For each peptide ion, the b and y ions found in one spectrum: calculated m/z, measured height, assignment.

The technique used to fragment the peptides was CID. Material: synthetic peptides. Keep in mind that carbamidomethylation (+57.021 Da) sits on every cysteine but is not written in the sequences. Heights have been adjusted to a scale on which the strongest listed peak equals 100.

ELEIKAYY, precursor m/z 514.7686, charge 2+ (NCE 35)
182.0812 | 64 y1
243.1339 | 8 b2
307.1814 | 4 b5^2
345.1445 | 17 y2
372.1765 | 4 b3
393.7053 | 8 y6^2
416.1816 | 14 y3
424.2316 | 11 b7^2
450.2473 | 1 y7^2
485.2606 | 3 b4
544.2766 | 100 y4
657.3607 | 28 y5
684.3926 | 1 b6
786.4033 | 22 y6
847.4560 | 17 b7

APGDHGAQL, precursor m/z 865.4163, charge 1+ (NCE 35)
341.1456 | 2 b4
388.2191 | 3 y4
478.2045 | 28 b5
525.2780 | 63 y5
535.2260 | 18 b6
606.2631 | 50 b7
640.3049 | 22 y6
697.3264 | 100 y7
734.3217 | 91 b8
794.3792 | 31 y8

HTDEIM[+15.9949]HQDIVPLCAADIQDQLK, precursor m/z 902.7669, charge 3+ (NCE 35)
354.1408 | 2 b3
372.1551 | 2 b6^2
388.2554 | 3 y3
440.6845 | 2 b7^2
503.2824 | 5 y4
504.7138 | 4 b8^2
562.2273 | 27 b9^2
581.2820 | 3 y10^2
596.2675 | 6 b5
618.7693 | 57 b10^2
631.3409 | 9 y5
637.8241 | 3 y11^2
668.3035 | 70 b11^2
686.3505 | 99 y12^2
716.8299 | 5 b12^2
735.8847 | 10 y13^2
743.3029 | 4 b6
744.4250 | 14 y6
773.3719 | 18 b13^2
849.9402 | 5 y15^2
853.3873 | 16 b14^2
859.4520 | 20 y7
880.3618 | 9 b7
888.9058 | 13 b15^2
913.9695 | 1 y16^2
924.4244 | 9 b16^2
930.4891 | 21 y8
981.9379 | 13 b17^2
1001.5262 | 19 y9
1008.4203 | 2 b8
1038.4799 | 9 b18^2
1056.0166 | 2 y18^2
1102.5092 | 8 b19^2
1112.5587 | 2 y19^2
1123.4473 | 2 b9
1160.0226 | 6 b20^2
1161.5569 | 24 y10
1177.0800 | 2 y20^2
1224.0519 | 4 b21^2
1234.5934 | 6 y21^2
1236.5314 | 6 b10
1274.6409 | 5 y11
1280.5940 | 8 b22^2
1285.1173 | 2 y22^2
1335.5997 | 59 b11
1371.6937 | 100 y12
1470.7621 | 7 y13
1583.8462 | 1 y14
1698.8730 | 2 y15

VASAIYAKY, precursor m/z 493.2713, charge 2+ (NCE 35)
171.1128 | 24 b2
182.0812 | 35 y1
258.1448 | 7 b3
310.1761 | 17 y2
329.1819 | 10 b4
381.2133 | 16 y3
402.7343 | 20 b8^2
408.2185 | 8 y7^2
442.2660 | 38 b5
443.7371 | 7 y8^2
544.2766 | 61 y4
605.3293 | 13 b6
657.3607 | 33 y5
676.3665 | 26 b7
728.3978 | 11 y6
804.4614 | 75 b8
815.4298 | 100 y7
886.4669 | 7 y8

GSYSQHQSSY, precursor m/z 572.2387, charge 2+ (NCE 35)
182.0812 | 40 y1
269.1132 | 53 y2
308.1241 | 6 b3
356.1452 | 10 y3
394.6697 | 2 b7^2
395.1561 | 12 b4
418.6803 | 4 y7^2
438.1858 | 14 b8^2
481.7018 | 64 b9^2
484.2038 | 11 y4
500.2120 | 100 y8^2
523.2147 | 14 b5
543.7280 | 23 y9^2
621.2627 | 39 y5
660.2736 | 18 b6
749.3213 | 16 y6
788.3322 | 32 b7
836.3533 | 72 y7
875.3642 | 89 b8
962.3962 | 86 b9
999.4166 | 10 y8